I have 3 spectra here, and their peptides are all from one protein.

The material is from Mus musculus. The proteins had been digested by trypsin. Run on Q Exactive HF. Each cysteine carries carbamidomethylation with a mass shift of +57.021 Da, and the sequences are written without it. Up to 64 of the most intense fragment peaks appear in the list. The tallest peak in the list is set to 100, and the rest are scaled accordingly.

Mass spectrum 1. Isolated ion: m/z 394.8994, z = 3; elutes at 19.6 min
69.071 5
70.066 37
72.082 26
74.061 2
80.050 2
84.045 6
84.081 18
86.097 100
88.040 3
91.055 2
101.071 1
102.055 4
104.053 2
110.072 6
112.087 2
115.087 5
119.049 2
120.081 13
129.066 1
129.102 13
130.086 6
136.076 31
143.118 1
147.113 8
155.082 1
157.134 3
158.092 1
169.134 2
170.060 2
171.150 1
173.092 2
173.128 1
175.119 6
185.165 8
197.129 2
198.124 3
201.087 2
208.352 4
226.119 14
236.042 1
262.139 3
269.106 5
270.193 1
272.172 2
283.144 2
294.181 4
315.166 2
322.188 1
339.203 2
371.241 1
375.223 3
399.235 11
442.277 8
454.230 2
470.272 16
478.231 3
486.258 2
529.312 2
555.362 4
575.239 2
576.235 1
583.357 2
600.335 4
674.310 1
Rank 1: RIEAIPQIDK 0.99
Explained peaks: 70.066 is imm P, 74.061 is y1++, 84.045 is imm E-H2O, 84.081 is imm K-NH3, 86.097 is imm L/I, 88.040 is imm D, 101.071 is imm Q, 102.055 is imm E, 112.087 is imm R-NH3, 129.102 is y1-H2O, 130.086 is y1-NH3, 147.113 is y1, 173.092 is internal EA-CO, 198.124 is internal PQ-CO, 201.087 is internal EA, 226.119 is internal PQ, 262.139 is y2, 270.193 is b2, 339.203 is internal IPQ, 371.241 is a3, 375.223 is y3, 399.235 is b3, 442.277 is a4, 454.230 is internal PQID, 470.272 is b4, 486.258 is y4-NH3, 555.362 is a5, 583.357 is b5, 600.335 is y5

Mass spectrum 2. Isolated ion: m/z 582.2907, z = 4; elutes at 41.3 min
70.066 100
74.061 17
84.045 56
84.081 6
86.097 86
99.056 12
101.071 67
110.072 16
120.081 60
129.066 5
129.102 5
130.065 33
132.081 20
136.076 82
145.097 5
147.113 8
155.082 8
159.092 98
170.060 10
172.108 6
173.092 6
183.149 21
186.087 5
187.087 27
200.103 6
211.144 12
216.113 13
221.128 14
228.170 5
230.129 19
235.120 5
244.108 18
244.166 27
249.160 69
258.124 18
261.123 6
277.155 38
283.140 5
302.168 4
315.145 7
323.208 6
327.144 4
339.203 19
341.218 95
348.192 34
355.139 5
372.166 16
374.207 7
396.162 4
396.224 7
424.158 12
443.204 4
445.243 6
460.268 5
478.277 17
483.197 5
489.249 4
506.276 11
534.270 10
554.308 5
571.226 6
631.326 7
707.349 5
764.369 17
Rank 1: YIAWPLQGWQATFGGGDHPPK 0.99
Explained peaks: 70.066 is imm P, 74.061 is y1++, 84.045 is imm Q-NH3, 84.081 is imm K-NH3, 86.097 is imm L/I, 101.071 is imm Q, 110.072 is imm H, 120.081 is imm F, 129.102 is y1-H2O, 136.076 is imm Y, 145.097 is internal AT-CO, 147.113 is y1, 155.082 is internal AT-H2O, 159.092 is imm W, 172.108 is internal QA-CO, 173.092 is internal AT, 183.149 is internal PL-CO, 186.087 is internal QG, 200.103 is internal QA, 211.144 is internal PL, 216.113 is internal GW-CO, 230.129 is internal AW-CO, 235.120 is internal HP, 244.108 is internal GW, 244.166 is y2, 249.160 is a2, 258.124 is internal AW, 277.155 is b2, 315.145 is internal WQ, 323.208 is y3-H2O, 339.203 is internal PLQ, 341.218 is y3, 348.192 is b3, 372.166 is internal QGW, 396.224 is internal PLQG, 443.204 is internal GWQA, 460.268 is y4-H2O, 478.277 is y4, 506.276 is a4, 534.270 is b4, 631.326 is b5, 707.349 is y7, 764.369 is y8

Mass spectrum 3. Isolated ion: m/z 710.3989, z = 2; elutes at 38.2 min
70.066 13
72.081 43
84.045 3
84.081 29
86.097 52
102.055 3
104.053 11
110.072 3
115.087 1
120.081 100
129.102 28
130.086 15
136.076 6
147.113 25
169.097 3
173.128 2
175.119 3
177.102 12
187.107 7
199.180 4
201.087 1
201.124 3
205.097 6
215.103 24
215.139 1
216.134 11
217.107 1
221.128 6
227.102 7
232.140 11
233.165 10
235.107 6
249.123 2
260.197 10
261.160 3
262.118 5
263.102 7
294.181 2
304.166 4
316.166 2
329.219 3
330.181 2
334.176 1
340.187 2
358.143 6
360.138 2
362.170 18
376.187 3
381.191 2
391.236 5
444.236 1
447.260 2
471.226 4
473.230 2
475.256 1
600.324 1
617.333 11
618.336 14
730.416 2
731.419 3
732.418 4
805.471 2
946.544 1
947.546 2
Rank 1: VDFLSKLPEMLK 0.99
Explained peaks: 70.066 is imm P, 72.081 is imm V, 84.045 is imm E-H2O, 84.081 is imm K-NH3, 86.097 is imm L/I, 102.055 is imm E, 104.053 is imm M, 120.081 is imm F, 129.102 is y1-H2O, 130.086 is y1-NH3, 147.113 is y1, 173.128 is internal LS-CO, 187.107 is a2, 201.124 is internal LS, 215.103 is b2, 216.134 is internal SK, 227.102 is internal PE, 233.165 is internal FL-CO, 235.107 is internal DF-CO, 260.197 is y2, 261.160 is internal FL, 263.102 is internal DF, 329.219 is internal LSK, 334.176 is a3, 340.187 is internal LPE, 358.143 is internal PEM, 362.170 is b3, 376.187 is internal DFL, 391.236 is y3, 447.260 is a4, 471.226 is internal LPEM, 475.256 is b4, 617.333 is y5, 730.416 is y6

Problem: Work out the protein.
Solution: Glutathione S-transferase class-mu 26 kDa isozyme (P08515, Schistosoma japonicum).

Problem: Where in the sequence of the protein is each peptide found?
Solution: VDFLSKLPEMLK (120-131), RIEAIPQIDK (182-191), YIAWPLQGWQATFGGGDHPPK (198-218).

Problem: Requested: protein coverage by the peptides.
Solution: The peptides include 43 of the 218 residues of the protein (20%).